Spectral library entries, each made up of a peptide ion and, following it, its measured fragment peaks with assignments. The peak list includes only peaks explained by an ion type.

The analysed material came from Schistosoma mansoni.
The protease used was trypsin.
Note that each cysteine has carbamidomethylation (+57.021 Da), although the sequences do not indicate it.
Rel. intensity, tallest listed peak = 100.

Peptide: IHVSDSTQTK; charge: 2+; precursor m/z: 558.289
84.082	16	imm(K-NH3)
86.097	5	imm(L/I)
110.072	47	imm(H)
129.102	16	y_1-H2O
130.087	5	y_1-NH3
147.113	12	y_1
209.140	18	int HV-CO
223.156	20	a_2
230.151	4	y_2-H2O
237.135	17	int HV
248.160	12	y_2
251.150	73	b_2
350.219	20	b_3
359.189	3	y_3-NH3
376.220	6	y_3
564.299	26	y_5
766.360	54	y_7
865.427	100	y_8
Match confidence: near certain

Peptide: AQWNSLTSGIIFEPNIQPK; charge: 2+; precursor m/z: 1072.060
147.111	12	y_1
159.092	17	imm(W)
183.076	6	b_2-NH3
200.103	27	b_2
212.103	22	int PN
244.166	22	y_2
325.188	10	int PNI
354.214	6	y_3-H2O
355.197	14	y_3-NH3
386.182	6	b_3
453.247	25	int PNIQ
599.350	9	y_5
696.401	100	y_6
972.514	38	y_8
1085.601	46	y_9
1255.703	25	y_11
1342.748	12	y_12
1443.772	34	y_13
1556.859	14	y_14
Match confidence: near certain

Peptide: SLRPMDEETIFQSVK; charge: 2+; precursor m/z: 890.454
129.102	24	y_1-H2O
130.087	19	y_1-NH3
147.113	37	y_1
173.129	9	a_2
201.123	4	b_2
228.171	4	y_2-H2O
246.181	15	y_2
276.134	15	int FQ
333.213	26	y_3
345.157	19	int FQS-H2O
357.226	20	b_3
363.165	4	int FQS
443.263	3	y_4-H2O
444.247	3	y_4-NH3
461.273	10	y_4
608.339	17	y_5
700.345	44	b_6
822.478	4	y_7
829.383	6	b_7
958.429	24	b_8
1041.464	26	b_9-H2O
1059.479	60	b_9
1080.553	6	y_9
1144.567	35	a_10
1172.563	100	b_10
1291.635	36	a_11
1319.632	53	b_11
1419.694	17	a_12
1423.676	25	y_12
1447.683	19	b_12
1516.705	13	b_13-H2O
1517.689	5	b_13-NH3
1534.720	9	b_13
1605.795	14	a_14
1633.779	15	b_14
Match confidence: near certain

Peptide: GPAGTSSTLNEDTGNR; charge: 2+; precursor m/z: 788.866
127.087	39	a_2
141.102	3	int PA-CO
155.082	38	b_2
159.077	3	int GT
169.097	4	int PA
175.119	7	y_1
198.125	4	a_3
208.109	6	b_3-H2O
226.119	17	b_3
346.184	9	y_3
366.179	7	b_5-H2O
384.185	3	b_5
447.232	59	y_4
562.260	17	y_5
691.301	8	y_6
805.342	37	y_7
918.428	52	y_8
1019.475	39	y_9
1106.510	65	y_10
1175.535	8	y_11-H2O
1193.542	100	y_11
1294.587	25	y_12
1351.603	60	y_13
1422.645	35	y_14
Match confidence: near certain

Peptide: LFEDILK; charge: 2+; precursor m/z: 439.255
84.045	2	imm(E-H2O)
84.081	11	imm(K-NH3)
86.097	100	imm(L/I)
102.055	2	imm(E)
120.081	26	imm(F)
129.102	15	y_1-H2O
130.086	2	y_1-NH3
147.112	7	y_1
233.165	14	a_2
245.077	5	int ED
260.197	7	y_2
261.159	2	b_2
277.119	1	int FE
358.161	5	int EDI
373.280	2	y_3
392.144	15	int FED
477.235	4	a_4
488.307	4	y_4
505.229	2	b_4
617.350	14	y_5
764.420	10	y_6
Match confidence: near certain

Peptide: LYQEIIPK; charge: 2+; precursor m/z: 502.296
70.065	26	imm(P)
84.045	8	imm(E-H2O)
84.081	15	imm(K-NH3)
86.097	100	imm(L/I)
101.071	9	imm(Q)
101.107	2	imm(K)
102.055	3	imm(E)
129.102	16	y_1-H2O
130.086	7	y_1-NH3
136.076	72	imm(Y)
147.113	13	y_1
215.139	4	int EI-CO
226.155	7	y_2-H2O
240.097	3	int QE-H2O
243.133	3	int EI
244.164	36	y_2
249.159	22	a_2
258.108	12	int QE
277.154	3	b_2
292.128	6	int YQ
353.181	6	int QEI-H2O
357.250	4	y_3
371.192	17	int QEI
421.171	7	int YQE
484.274	2	int QEII
534.256	5	b_4
599.376	2	y_5
709.427	2	y_6-H2O
710.405	3	y_6-NH3
727.435	3	y_6
Match confidence: near certain